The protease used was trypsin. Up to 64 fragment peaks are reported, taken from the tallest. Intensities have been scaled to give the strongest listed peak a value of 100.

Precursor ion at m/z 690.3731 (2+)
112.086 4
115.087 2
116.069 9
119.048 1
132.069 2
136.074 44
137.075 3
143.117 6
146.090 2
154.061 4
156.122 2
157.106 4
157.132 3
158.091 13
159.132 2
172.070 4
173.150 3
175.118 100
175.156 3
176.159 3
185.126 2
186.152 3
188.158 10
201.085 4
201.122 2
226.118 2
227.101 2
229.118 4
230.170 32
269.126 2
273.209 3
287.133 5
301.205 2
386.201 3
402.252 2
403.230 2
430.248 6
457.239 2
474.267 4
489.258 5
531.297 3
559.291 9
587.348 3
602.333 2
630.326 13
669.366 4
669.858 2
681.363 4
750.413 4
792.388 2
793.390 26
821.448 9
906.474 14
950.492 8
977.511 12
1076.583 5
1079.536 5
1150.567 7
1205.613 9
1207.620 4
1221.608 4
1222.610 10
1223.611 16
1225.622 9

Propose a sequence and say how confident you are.
[+229.1629]-AEEAYLAVER - 99%

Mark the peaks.
112.086  imm(R-NH3)
136.074  imm(Y)
157.106  y1-H2O
158.091  y1-NH3
175.118  y1
201.085  int EA
201.122  int VE-CO
229.118  int VE
230.170  cleaved tag
273.209  a1
287.133  y2-NH3
301.205  b1
386.201  y3-NH3
402.252  a2
403.230  y3
430.248  b2
457.239  y4-NH3
474.267  y4
531.297  a3
559.291  b3
587.348  y5
602.333  a4
630.326  b4
681.363  p-H2O++
750.413  y6
793.390  b5
821.448  y7
906.474  b6
950.492  y8
977.511  b7
1076.583  b8
1079.536  y9
1205.613  b9

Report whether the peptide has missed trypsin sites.
There are none.

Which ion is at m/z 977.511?
Ion b7 is the peak at m/z 977.511: the first 7 residues (AEEAYLA), charge 1+.

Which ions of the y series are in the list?
y1, y3, y4, y5, y6, y7, y8 and y9.

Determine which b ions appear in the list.
b1, b2, b3, b4, b5, b6, b7, b8 and b9.